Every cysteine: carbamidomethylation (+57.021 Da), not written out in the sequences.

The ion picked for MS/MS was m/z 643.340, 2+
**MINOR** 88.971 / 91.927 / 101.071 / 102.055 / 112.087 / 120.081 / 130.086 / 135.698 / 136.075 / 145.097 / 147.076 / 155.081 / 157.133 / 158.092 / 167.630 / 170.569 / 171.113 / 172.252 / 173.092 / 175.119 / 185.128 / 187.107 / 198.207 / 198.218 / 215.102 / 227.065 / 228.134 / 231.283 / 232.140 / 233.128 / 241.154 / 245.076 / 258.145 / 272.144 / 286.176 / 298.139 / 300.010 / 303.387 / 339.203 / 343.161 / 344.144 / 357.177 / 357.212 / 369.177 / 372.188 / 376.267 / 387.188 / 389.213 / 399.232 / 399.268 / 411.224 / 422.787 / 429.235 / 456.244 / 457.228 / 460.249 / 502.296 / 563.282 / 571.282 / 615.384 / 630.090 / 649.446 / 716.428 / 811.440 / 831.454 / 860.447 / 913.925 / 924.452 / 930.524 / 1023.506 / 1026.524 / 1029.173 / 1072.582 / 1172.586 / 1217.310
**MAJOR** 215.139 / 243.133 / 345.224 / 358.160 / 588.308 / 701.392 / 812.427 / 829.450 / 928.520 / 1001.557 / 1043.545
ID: LEDVQLQDLGR
Confidence: 99%
Mods: none
Matched intensity: 70%
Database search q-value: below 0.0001
Measured neutral mass: 1284.665 Da
Order not fixed by the main ion series: none
Explained peaks: 101.07 [imm Q], 102.06 [imm E], 112.09 [imm R-17], 158.09 [y1-17], 171.11 [int. LG], 175.12 [y1], 187.11 [int. DV-28], 215.10 [int. DV], 215.14 [a2], 227.07 [int. ED-18], 228.13 [int. VQ], 232.14 [y2], 243.13 [b2], 245.08 [int. ED], 343.16 [int. DVQ], 344.14 [int. EDV], 345.22 [y3], 357.18 [int. LQD], 358.16 [b3], 429.24 [a4], 456.24 [int. DVQL], 457.23 [b4], 460.25 [y4], 571.28 [y5-17], 588.31 [y5], 701.39 [y6], 811.44 [y7-18], 812.43 [y7-17], 829.45 [y7], 928.52 [y8], 1026.52 [y9-17], 1043.55 [y9], 1172.59 [y10]
Probable co-eluting peptide: TAIAVDTIINQK (2+, m/z 643.87): 173.09 [b2], 286.18 [b3], 357.21 [b4], 389.21 [y3], 502.30 [y4], 615.38 [y5], 716.43 [y6], 831.45 [y7], 930.52 [y8], 1001.56 [y9]

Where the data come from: The material is from Schistosoma mansoni. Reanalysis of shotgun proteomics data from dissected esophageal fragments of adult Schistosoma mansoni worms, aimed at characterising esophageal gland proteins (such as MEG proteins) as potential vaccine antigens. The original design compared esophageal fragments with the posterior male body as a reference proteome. The sample: material: esophageal fragment of adult worm; time: adult, 45 days after mouse infection. Cleavage enzyme: trypsin. Instrument of acquisition: Q Exactive HF.